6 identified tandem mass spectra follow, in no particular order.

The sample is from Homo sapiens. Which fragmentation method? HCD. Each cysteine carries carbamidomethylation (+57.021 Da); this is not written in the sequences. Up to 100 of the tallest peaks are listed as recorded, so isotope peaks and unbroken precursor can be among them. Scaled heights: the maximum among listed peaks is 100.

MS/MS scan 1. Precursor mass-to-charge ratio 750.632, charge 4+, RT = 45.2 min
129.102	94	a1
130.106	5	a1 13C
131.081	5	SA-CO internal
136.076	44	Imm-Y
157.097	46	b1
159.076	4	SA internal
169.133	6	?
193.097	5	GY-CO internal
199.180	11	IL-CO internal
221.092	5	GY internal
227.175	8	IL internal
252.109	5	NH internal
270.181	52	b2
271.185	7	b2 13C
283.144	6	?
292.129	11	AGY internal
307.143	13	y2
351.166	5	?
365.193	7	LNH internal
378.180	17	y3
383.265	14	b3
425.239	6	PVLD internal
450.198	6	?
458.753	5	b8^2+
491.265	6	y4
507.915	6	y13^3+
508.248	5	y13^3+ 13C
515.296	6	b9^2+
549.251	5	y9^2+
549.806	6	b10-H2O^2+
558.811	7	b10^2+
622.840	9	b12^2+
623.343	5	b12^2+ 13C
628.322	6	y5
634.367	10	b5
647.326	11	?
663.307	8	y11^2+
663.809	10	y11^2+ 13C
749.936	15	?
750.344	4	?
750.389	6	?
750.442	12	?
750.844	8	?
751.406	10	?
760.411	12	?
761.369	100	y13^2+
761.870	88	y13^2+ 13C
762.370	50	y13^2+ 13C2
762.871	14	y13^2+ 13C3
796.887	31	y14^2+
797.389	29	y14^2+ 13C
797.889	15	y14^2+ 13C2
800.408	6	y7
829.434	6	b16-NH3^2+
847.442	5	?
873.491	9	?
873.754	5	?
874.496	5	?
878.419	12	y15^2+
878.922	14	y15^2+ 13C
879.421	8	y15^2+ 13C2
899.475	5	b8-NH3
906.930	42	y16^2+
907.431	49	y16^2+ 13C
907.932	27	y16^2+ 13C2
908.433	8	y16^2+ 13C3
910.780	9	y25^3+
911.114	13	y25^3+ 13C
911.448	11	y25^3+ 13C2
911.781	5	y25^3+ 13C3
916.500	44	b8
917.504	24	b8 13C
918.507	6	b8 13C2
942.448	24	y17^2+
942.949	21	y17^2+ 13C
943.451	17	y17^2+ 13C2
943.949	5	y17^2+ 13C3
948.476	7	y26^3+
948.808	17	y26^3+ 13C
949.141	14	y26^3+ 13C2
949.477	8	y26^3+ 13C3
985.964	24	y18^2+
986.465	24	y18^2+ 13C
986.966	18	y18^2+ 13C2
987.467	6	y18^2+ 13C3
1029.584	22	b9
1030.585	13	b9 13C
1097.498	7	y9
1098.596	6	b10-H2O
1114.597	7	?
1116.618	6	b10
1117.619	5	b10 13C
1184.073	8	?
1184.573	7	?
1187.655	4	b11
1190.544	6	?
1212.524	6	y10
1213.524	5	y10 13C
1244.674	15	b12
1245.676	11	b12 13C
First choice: [Carbamyl]-IILNHPGQISAGYAPVLDCHTAHIACK, very strong, 99%

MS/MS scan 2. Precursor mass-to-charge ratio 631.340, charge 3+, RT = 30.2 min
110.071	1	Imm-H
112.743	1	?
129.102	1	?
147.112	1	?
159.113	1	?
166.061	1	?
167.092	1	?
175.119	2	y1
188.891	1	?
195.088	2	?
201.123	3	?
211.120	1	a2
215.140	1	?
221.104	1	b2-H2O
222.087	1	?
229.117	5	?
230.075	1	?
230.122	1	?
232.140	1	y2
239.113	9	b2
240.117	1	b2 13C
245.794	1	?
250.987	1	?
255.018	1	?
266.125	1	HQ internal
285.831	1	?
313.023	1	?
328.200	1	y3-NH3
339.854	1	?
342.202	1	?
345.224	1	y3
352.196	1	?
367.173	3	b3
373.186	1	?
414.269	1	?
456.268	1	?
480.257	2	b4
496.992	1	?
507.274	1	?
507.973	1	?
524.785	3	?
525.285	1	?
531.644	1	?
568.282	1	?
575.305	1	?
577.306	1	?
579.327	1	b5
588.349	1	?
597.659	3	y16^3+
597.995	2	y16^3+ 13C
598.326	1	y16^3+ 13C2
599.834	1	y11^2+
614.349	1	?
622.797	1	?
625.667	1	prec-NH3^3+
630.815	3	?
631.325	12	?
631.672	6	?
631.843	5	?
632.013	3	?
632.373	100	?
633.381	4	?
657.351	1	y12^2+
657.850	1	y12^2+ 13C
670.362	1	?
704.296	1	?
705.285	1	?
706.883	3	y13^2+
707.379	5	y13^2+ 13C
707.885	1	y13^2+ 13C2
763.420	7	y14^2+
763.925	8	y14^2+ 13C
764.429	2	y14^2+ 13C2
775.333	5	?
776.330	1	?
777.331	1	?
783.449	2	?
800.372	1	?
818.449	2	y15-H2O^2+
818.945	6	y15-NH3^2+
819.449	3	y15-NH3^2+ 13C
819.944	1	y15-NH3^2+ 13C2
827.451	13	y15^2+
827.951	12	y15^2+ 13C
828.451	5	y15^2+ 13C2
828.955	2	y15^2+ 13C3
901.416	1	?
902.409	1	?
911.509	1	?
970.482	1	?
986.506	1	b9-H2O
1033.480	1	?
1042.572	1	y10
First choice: THQIVDRPGQQTSVIGR, very strong, 99%

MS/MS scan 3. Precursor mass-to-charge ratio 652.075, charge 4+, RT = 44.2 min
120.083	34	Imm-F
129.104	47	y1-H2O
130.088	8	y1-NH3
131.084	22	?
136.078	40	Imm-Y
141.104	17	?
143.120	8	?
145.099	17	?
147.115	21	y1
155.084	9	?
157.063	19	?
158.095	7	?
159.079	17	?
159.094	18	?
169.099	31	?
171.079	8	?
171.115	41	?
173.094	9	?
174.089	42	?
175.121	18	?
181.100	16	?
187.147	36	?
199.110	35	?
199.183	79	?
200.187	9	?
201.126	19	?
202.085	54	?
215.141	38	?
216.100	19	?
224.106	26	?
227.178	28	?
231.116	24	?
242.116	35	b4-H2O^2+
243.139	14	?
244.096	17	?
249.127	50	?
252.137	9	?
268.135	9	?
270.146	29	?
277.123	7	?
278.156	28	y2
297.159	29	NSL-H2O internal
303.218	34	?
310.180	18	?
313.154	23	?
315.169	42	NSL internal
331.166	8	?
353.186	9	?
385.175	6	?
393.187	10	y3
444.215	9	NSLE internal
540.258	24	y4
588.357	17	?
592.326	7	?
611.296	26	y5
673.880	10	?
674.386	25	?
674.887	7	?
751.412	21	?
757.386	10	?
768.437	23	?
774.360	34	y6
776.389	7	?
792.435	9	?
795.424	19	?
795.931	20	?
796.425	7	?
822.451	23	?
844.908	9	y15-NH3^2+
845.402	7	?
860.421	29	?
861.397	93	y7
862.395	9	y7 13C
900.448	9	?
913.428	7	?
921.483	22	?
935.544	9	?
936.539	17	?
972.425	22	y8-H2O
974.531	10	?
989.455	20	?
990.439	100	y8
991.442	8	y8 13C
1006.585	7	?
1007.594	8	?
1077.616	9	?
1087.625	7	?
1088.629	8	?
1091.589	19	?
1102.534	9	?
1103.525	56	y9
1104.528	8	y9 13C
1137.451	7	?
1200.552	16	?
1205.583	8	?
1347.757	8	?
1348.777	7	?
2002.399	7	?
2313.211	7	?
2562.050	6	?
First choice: DEKQRDKVSSKNSLESYAFN[Deamidated]MK, strong, 90%

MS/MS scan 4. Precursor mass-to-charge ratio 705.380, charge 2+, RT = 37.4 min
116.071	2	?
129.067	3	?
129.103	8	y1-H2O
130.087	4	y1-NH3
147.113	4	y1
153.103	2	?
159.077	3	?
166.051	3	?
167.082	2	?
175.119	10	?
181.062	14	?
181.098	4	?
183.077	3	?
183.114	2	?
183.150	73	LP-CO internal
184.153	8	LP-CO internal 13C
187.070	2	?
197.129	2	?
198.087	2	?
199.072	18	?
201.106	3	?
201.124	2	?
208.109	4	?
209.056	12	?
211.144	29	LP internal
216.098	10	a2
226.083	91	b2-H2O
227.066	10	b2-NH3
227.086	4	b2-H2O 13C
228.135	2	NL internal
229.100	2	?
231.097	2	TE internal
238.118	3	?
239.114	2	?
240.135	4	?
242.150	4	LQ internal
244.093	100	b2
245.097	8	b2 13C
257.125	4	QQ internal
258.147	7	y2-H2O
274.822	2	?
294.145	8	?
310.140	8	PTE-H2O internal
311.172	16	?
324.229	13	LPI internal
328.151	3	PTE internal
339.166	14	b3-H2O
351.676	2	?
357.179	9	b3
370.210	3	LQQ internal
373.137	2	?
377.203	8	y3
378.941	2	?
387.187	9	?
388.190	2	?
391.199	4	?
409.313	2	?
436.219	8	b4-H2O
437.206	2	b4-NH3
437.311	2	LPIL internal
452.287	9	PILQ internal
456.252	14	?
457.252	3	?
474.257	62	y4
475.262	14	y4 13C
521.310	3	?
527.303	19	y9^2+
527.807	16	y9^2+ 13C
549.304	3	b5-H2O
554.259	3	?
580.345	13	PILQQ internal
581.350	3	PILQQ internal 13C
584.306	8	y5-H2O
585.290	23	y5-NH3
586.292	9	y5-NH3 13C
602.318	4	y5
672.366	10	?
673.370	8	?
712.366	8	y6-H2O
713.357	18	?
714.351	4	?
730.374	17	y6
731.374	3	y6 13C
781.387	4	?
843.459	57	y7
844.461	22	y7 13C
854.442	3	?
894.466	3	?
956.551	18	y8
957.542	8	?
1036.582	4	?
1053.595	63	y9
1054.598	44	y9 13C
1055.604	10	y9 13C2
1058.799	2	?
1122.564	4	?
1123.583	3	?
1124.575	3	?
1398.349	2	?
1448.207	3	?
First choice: ENLPILQQPTEK, strong, 90%

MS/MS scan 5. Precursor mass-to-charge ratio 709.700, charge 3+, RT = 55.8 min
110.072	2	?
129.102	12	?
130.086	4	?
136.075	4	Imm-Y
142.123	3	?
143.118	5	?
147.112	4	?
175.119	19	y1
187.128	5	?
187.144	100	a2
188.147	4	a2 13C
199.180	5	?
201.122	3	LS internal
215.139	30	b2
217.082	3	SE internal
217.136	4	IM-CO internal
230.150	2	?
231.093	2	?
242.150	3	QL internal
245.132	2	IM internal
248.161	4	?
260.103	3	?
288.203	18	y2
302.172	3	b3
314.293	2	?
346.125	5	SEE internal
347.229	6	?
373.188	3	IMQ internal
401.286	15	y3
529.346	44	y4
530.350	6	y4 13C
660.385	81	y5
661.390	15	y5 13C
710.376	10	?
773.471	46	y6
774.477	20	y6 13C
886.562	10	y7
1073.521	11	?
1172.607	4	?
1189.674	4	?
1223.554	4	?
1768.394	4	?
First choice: TLSEESYKDSTLIMQLLR, strong, 90%

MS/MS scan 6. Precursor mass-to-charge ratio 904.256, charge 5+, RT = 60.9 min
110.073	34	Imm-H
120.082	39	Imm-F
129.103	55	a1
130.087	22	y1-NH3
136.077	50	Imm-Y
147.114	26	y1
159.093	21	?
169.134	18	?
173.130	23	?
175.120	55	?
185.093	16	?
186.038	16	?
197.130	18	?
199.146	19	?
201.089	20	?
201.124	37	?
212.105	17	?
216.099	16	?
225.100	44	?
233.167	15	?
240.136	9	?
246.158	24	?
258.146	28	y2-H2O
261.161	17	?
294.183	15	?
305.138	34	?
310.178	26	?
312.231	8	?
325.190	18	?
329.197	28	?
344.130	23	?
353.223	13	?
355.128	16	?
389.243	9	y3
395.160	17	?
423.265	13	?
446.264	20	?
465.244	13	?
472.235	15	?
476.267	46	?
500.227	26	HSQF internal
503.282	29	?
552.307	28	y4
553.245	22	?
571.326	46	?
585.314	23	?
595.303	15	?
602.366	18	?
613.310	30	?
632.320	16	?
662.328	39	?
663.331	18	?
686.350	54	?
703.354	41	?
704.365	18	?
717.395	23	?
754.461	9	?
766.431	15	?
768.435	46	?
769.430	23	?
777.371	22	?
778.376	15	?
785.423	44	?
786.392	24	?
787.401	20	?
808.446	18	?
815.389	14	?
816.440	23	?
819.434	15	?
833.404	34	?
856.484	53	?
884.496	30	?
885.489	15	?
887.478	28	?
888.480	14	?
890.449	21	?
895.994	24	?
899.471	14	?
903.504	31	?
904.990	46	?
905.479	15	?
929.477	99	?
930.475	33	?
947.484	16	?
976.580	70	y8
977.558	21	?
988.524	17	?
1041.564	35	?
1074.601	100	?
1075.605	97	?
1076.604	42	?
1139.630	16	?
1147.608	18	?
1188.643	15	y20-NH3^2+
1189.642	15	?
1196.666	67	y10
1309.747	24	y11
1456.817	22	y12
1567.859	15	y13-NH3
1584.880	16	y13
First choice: [Carbamyl]-IAKFQDQTEYLEEMQVKEVVEKHSQFLGYPITLYLEK, strong, 90%